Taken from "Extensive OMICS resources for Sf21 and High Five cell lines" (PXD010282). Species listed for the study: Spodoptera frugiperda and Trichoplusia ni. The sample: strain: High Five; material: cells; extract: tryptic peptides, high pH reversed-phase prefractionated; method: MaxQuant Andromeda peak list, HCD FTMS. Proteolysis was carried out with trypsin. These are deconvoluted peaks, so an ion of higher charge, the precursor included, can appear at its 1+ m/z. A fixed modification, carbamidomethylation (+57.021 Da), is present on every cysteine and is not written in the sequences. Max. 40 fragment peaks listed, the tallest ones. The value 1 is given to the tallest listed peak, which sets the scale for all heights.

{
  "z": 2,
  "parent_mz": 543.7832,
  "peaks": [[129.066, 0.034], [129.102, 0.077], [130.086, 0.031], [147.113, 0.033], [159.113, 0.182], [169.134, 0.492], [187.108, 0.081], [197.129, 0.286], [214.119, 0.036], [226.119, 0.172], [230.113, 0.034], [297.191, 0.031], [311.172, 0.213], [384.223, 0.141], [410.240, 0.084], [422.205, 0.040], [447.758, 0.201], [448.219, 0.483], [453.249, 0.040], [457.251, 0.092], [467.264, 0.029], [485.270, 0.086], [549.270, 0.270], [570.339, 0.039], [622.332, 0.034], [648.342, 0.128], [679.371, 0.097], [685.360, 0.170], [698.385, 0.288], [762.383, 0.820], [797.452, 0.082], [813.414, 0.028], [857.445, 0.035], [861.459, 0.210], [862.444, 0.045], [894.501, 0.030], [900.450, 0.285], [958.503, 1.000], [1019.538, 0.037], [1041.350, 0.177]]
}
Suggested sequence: GAPVNVTPGM(ox)K
Certainty: 0.99
Intensity explained: 75%
Bonds covered: 7 of 10
Species: Trichoplusia ni
Precursor neutral mass: 1085.552 Da
Order taken from the database: G1-A2, P8-M10
Assigned peaks:
- 147.113: y1 +K
- 448.219: y4 +PGM(ox)
- 549.270: y5 +T
- 648.342: y6 +V
- 762.383: y7 +N
- 861.459: y8 +V
- 958.503: y9 +P
- 129.066: b2 +GA
- 226.119: b3 +P
- 129.102: y1-H2O
- 130.086: y1-NH3
- 384.223: y4-CH4SO
- 485.270: y5-CH4SO
- 698.385: y7-CH4SO
- 797.452: y8-CH4SO
- 894.501: y9-CH4SO
- 422.205: b5-NH3
- 169.134: internal PV-CO
- 197.129: internal PV
- 214.119: internal VN
- 311.172: internal PVN
- 410.240: internal PVNV